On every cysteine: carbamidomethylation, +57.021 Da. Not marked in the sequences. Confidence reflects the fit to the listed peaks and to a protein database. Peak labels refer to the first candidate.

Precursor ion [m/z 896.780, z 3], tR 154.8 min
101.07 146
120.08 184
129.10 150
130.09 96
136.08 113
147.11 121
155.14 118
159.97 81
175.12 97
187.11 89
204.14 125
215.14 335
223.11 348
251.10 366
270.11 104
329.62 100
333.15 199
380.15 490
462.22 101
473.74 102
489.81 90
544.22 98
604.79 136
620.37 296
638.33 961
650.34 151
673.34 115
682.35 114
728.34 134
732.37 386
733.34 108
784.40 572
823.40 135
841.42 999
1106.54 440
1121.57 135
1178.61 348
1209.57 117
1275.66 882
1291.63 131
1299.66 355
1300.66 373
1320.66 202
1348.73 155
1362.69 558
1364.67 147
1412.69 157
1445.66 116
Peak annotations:
- y1 +K, 147.11
- y2 +G, 204.14
- y6, 620.37
- y10, 1121.57
- y11 +G, 1178.61
- y12 +P, 1275.66
- y12²⁺, 638.33
- y13 +S, 1362.69
- b6, 728.34
- b7 +L, 841.42
- y1-H2O, 129.10
- y1-NH3, 130.09
- y2-NH3, 187.11
- y13-NH3²⁺, 673.34
- b7-H2O, 823.40
- b11-H2O, 1209.57
- a2, 215.14
- internal PGD, 270.11
- immonium F, 120.08
Peptide matches:
1. ELNFSHLPSN(+0.98)SVSPGDCLLTTTLGK - 75%
2. ELNFSHLPSNSVSPGDCLLTTTLGK isolated at M+1 - 15%
Protein match: RecQ-like DNA helicase BLM (BLM, P54132) | Location: 452-476 | Neutral mass: 2687.318 Da

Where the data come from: The material is from Homo sapiens. Sample conditions: material: cell line. Peptides were produced with trypsin as the protease. Precursors were fragmented using HCD.